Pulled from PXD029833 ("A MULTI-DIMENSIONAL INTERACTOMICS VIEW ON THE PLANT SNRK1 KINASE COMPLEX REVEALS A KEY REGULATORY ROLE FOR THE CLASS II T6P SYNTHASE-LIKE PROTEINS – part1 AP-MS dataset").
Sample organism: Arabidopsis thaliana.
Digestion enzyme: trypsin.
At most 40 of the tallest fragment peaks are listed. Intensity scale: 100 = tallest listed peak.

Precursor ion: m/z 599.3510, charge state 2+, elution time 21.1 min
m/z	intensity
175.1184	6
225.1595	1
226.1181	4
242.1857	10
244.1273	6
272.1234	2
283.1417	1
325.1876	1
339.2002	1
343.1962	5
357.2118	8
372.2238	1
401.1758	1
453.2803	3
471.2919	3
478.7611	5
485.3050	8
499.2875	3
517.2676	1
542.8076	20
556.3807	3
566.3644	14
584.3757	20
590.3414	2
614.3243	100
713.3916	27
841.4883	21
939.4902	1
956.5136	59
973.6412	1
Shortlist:
* LKN[Deamidated]VKNLDPR (75%)
* LKN[Deamidated]KVNLDPR (25%)
These differ by one swap of neighbours.
Observed mass: 1196.687 Da
Assigned peaks for the first candidate: y5 = 614.3243, y8 = 956.5136, y7 = 841.4883, y9 2+ = 542.8076, b5 = 584.3757, b5-H2O = 566.3644, b2 = 242.1857, b3 = 357.2118, y1 = 175.1184, KN[Deamidated] internal = 244.1273, y8 2+ = 478.7611, KN[Deamidated]V internal = 343.1962, KN[Deamidated]VK internal = 471.2919, a5 = 556.3807, p-H2O 2+ = 590.3414, y8-NH3 = 939.4902, b2-NH3 = 225.1595, b3-H2O = 339.2002